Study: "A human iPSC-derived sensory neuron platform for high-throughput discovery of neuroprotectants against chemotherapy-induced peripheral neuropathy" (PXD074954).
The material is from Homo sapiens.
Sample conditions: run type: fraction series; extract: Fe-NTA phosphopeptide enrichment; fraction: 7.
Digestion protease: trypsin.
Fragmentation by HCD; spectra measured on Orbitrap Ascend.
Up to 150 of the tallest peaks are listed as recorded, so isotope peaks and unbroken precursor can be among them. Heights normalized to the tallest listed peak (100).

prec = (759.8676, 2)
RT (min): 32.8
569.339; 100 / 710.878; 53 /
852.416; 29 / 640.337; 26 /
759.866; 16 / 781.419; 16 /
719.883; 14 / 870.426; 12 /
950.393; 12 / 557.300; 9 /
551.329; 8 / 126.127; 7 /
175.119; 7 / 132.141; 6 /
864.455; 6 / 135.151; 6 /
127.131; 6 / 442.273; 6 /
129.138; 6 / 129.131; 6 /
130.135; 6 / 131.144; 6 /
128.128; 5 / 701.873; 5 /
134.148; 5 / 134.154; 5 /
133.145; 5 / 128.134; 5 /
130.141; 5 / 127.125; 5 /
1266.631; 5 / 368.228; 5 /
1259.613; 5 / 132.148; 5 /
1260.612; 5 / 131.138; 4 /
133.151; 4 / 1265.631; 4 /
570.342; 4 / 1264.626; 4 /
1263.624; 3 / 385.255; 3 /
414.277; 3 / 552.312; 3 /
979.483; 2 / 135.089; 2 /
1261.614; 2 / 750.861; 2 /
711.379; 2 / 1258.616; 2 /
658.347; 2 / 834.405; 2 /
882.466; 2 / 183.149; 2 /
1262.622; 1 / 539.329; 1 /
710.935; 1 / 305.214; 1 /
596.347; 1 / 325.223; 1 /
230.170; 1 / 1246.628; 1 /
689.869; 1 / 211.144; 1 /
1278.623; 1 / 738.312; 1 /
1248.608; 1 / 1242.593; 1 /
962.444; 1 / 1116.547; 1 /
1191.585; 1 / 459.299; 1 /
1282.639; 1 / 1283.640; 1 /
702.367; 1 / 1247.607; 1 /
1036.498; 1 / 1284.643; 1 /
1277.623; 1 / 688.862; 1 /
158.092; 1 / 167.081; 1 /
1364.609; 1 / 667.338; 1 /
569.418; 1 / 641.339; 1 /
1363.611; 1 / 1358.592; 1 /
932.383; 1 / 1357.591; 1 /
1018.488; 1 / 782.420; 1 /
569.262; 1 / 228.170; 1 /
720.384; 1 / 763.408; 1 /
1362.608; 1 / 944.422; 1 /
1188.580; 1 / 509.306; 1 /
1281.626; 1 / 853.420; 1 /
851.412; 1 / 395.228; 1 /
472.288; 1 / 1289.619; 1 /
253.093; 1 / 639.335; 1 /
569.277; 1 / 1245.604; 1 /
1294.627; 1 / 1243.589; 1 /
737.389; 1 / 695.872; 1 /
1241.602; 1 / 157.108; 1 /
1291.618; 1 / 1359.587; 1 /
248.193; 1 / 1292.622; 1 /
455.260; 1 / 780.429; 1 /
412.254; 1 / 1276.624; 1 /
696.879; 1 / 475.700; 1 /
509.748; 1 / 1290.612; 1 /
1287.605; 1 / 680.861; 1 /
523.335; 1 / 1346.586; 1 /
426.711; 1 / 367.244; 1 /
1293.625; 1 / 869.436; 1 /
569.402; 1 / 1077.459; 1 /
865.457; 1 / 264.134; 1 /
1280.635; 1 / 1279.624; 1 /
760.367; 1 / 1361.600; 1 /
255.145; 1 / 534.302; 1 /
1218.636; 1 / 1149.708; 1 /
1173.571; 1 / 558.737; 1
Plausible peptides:
* (+304.21)-HDT(+79.97)PDPSPLR	0.99
Mass error: +0.4 ppm; Intensity explained: 79%; Bonds covered: 7 of 9; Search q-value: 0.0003; Protein match: BUD13 homolog (BUD13, Q9BRD0); Protein positions: 157-166; Protein's organism: Homo sapiens; Precursor neutral mass: 1517.721 Da; Order taken from the database: P4-D5, P8-L9
Interpreted peaks: 175.119: y1 | 385.255: y3 | 472.288: y4 | 569.339: y5 | 781.419: y7 | 1077.459: y9 | 442.273: b1 | 557.300: b2 | 738.312: b3 | 950.393: b5 | 475.700: b5^2+ | 157.108: y1-H2O | 158.092: y1-NH3 | 367.244: y3-H2O | 368.228: y3-NH3 | 455.260: y4-NH3 | 551.329: y5-H2O | 552.312: y5-NH3 | 667.338: y6-NH3 | 763.408: y7-H2O | 864.455: y8-H3PO4 | 944.422: y8-H2O | 979.483: y9-H3PO4 | 640.337: b3-H3PO4 | 737.389: b4-H3PO4 | 852.416: b5-H3PO4 | 932.383: b5-H2O | 426.711: b5-H3PO4^2+ | 1036.498: b7-H3PO4 | 558.737: b7-H2O^2+ | 1246.628: b9-H3PO4 | 414.277: a1 | 710.878: p-H3PO4^2+ | 750.861: p-H2O^2+ | 759.866: p^2+ | 183.149: PL-CO internal | 211.144: PL internal | 395.228: PSPL internal | 305.214: whole tag | 126.127: tag reporter | 127.125: tag reporter | 127.131: tag reporter | 128.128: tag reporter | 128.134: tag reporter | 129.131: tag reporter | 129.138: tag reporter | 130.135: tag reporter | 130.141: tag reporter | 131.138: tag reporter | 131.144: tag reporter | 132.141: tag reporter | 132.148: tag reporter | 133.145: tag reporter | 133.151: tag reporter | 134.148: tag reporter | 134.154: tag reporter | 135.151: tag reporter | 570.342: y5 isotope | 641.339: b3-H3PO4 isotope | 711.379: p-H3PO4^2+ isotope | 760.367: p^2+ isotope | 782.420: y7 isotope | 853.420: b5-H3PO4 isotope | 865.457: y8-H3PO4 isotope